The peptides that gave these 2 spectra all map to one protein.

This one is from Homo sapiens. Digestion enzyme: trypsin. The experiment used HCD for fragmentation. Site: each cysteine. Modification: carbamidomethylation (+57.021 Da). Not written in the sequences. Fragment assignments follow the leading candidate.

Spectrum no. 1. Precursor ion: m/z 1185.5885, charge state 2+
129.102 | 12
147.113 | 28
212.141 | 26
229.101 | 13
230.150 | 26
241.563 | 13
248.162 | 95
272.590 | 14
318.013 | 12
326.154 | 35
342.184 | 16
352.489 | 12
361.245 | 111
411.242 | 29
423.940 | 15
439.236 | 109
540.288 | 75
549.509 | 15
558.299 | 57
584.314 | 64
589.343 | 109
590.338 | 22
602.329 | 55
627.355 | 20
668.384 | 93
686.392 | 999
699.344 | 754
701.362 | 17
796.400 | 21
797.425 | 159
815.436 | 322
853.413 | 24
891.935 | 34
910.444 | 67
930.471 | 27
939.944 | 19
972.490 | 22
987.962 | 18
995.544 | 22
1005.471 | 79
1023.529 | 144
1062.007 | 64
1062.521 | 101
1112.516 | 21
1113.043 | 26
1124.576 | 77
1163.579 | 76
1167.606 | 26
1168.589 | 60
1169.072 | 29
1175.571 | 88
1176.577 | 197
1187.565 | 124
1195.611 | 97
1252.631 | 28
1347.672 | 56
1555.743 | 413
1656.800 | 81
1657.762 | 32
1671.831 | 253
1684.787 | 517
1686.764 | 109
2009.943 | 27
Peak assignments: {"y1": 147.113, "y2": 248.162, "y3": 361.245, "y5": 589.343, "y6": 686.392, "y7": 815.436, "y8": 930.471, "y11": 1175.571, "y17": 1671.831, "b5": 584.314, "b6": 699.344, "b7": 796.400, "b8": 853.413, "b9": 910.444, "b10": 1023.529, "b11": 1124.576, "b12": 1195.611, "b13": 1252.631, "b16": 1555.743, "b17": 1684.787, "b19++": 939.944, "b20": 2009.943, "b20++": 1005.471, "b21++": 1062.007, "y1-H2O": 129.102, "y2-H2O": 230.150, "y6-H2O": 668.384, "y7-H2O": 797.425, "a17": 1656.800, "p-H2O++": 1176.577, "int PM": 229.101, "int PPM": 326.154, "int PML": 342.184, "int PPML": 439.236, "int PPMLT": 540.288}
Candidates:
* LGQERDPGGITAGSTDEPPMLTK	confident

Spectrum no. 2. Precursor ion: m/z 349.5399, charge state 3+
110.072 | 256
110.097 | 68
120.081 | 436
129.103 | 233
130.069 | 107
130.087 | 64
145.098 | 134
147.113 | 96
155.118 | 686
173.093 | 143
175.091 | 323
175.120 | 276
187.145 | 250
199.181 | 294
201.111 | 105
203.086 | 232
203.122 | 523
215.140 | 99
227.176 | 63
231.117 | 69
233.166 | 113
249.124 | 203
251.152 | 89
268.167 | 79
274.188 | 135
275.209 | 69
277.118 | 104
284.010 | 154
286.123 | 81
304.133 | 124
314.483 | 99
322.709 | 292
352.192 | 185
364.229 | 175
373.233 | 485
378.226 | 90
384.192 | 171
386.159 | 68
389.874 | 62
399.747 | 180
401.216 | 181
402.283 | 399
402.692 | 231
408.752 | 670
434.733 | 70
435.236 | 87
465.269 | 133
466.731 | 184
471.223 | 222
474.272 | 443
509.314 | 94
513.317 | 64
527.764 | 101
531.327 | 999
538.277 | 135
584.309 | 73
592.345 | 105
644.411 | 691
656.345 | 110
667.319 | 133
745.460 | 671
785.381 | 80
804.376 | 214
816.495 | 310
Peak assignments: {"y1": 175.120, "y2": 274.188, "y3": 402.283, "y4": 531.327, "y5": 644.411, "y5++": 322.709, "y6": 745.460, "y6++": 373.233, "y7": 816.495, "y7++": 408.752, "y8++": 474.272, "b2": 231.117, "y4-H2O": 513.317, "y6-H2O++": 364.229, "y7-H2O++": 399.747, "y8-H2O++": 465.269, "a2": 203.122, "int AT-CO": 145.098, "int AT": 173.093, "int MA-CO": 175.091, "int TI-CO": 187.145, "int MA": 203.086, "int TI": 215.140, "int MAT-H2O": 286.123, "int MAT": 304.133}
Candidates:
* VMATIEKVR	confident
Probable co-eluting peptide: LILLHHEHPER, 4+, precursor 349.20. Ions: b2 227.176, y3 401.216, y4 538.277, y5 667.319, y6 804.376

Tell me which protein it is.
B-cell CLL/lymphoma 7 protein family member C (BCL7C, Q8WUZ0).

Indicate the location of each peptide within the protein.
VMATIEKVR (21-29), LGQERDPGGITAGSTDEPPMLTK (143-165).

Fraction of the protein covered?
They cover 32 of 217 residues (15%).